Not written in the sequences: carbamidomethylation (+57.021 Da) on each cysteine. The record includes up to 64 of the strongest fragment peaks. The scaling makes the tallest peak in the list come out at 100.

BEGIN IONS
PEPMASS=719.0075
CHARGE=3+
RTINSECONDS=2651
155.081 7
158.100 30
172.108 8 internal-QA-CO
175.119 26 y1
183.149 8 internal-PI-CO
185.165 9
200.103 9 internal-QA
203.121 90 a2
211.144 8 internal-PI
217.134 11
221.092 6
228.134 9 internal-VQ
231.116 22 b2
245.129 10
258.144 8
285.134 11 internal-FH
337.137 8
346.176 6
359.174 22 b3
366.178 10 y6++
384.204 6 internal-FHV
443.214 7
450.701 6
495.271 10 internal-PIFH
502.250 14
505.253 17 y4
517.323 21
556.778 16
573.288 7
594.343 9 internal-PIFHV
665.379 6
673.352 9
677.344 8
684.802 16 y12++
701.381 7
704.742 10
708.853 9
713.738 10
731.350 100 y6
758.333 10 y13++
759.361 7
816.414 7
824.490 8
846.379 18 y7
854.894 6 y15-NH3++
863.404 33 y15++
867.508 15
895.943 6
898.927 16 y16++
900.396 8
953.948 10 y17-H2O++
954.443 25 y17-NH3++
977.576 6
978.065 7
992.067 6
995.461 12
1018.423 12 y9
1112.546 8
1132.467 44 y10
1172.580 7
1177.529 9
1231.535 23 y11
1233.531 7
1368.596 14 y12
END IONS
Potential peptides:
1. MVQAPIFHVNGDDPEACVR (confident)
Elemental formula: C92H143N27O29S2
Theoretical neutral mass: 2153.9986 Da
Bonds covered: 12 of 18
Neutral mass: 2154.001 Da
Order taken from the database: M1-V2, P5-I6, G11-D12, P14-E15, A16-V18

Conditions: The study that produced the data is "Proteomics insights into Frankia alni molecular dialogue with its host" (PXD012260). Species of origin: Frankia alni ACN14a. Experimental condition: strain: ACN14a. Protease for the digest: trypsin. Spectra from Q Exactive.